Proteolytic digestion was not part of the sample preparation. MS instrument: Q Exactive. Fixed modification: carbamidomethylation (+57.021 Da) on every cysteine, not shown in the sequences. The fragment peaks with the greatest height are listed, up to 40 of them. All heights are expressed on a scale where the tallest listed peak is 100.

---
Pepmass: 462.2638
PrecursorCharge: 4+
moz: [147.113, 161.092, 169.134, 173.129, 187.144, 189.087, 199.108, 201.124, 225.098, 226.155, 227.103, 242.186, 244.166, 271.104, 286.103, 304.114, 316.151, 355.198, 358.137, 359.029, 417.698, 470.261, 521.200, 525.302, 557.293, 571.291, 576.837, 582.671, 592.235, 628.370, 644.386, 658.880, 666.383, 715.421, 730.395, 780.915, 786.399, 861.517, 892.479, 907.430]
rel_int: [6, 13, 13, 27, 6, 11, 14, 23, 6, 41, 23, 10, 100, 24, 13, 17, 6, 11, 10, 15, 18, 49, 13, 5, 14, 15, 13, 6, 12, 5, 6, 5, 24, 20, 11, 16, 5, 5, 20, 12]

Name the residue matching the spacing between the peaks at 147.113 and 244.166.
Observed 97.053, residue mass 97.053, matched to proline (P).

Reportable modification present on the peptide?
None to report.

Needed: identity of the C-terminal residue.
The residue is lysine (K).

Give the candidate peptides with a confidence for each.
TSDILKAPKPEPVPEPK
How sure: 99%

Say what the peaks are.
ion	m/z
y1	147.113
y2	244.166
y4	470.261
y6	666.383
y8	892.479
y12 2+	658.880
y13 2+	715.421
b2	189.087
b3	304.114
y2-H2O	226.155
y3-H2O	355.198
b3-H2O	286.103
a2	161.092
PE-CO internal	199.108
PE internal	227.103
LK internal	242.186
SDI internal	316.151

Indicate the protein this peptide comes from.
Serine/arginine repetitive matrix protein 1 (Srrm1, Q52KI8, Mus musculus), residues 241 to 257.

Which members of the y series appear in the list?
y1, y2, y4, y6, y8, y12 and y13.